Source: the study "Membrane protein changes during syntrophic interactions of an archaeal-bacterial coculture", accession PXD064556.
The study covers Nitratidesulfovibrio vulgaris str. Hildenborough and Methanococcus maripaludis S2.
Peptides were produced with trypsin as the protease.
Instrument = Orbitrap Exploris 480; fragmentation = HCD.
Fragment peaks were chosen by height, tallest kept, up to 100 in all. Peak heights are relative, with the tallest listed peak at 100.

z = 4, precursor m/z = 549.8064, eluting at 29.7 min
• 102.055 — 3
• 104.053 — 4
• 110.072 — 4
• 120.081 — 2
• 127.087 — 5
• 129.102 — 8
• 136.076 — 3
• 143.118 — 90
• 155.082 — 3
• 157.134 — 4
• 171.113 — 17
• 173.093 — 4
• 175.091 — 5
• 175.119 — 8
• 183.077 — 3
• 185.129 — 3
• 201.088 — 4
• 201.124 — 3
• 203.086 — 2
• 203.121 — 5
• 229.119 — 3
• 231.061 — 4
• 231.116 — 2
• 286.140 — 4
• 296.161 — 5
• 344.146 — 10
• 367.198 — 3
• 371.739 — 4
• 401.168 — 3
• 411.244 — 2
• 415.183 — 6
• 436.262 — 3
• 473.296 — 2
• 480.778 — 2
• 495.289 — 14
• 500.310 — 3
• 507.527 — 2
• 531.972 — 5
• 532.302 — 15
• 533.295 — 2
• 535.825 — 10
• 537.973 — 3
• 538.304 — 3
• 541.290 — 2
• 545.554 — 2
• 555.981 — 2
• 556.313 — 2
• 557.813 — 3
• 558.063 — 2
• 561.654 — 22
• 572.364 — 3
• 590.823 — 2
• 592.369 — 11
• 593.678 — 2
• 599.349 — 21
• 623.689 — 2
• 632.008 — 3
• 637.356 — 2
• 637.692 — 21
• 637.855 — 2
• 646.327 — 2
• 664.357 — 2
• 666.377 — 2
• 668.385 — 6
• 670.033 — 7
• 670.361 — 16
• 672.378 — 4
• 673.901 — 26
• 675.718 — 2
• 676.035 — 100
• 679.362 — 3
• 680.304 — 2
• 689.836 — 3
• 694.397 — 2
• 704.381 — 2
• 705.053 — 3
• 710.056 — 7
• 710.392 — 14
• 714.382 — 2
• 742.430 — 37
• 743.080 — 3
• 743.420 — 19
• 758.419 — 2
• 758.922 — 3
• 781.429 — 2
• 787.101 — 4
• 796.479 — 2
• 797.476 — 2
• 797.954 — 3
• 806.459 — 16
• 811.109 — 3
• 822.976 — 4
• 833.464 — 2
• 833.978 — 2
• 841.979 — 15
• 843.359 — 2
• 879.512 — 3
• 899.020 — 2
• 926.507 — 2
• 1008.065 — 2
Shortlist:
1. GIDDLAQHYLAKEGIVAARR - 99%
Backbone bonds with an ion: 15 of 19
Residues whose order the peaks leave open: G1-I2, G14-I15, A17-R19
Fragment assignments: y1 (175.12) | y4 (473.30) | y5 (572.36) | y7^2+ (371.74) | y8^2+ (436.26) | y9^2+ (500.31) | y10^2+ (535.83) | y11^2+ (592.37) | y12^2+ (673.90) | y13^2+ (742.43) | y13^3+ (495.29) | y14^2+ (806.46) | y14^3+ (537.97) | y15^2+ (841.98) | y15^3+ (561.65) | y16^3+ (599.35) | y17^3+ (637.69) | y18^3+ (676.04) | b2 (171.11) | b3 (286.14) | b4 (401.17) | y14-NH3^2+ (797.95) | y15-NH3^2+ (833.46) | a2 (143.12) | int LA-CO (157.13) | int LA (185.13) | int ID-CO (201.12) | int ID (229.12) | int DD (231.06) | int IDD (344.15) | int DDLA (415.18) | E immonium (102.06) | H immonium (110.07) | Y immonium (136.08) | y14^3+ 13C (538.30)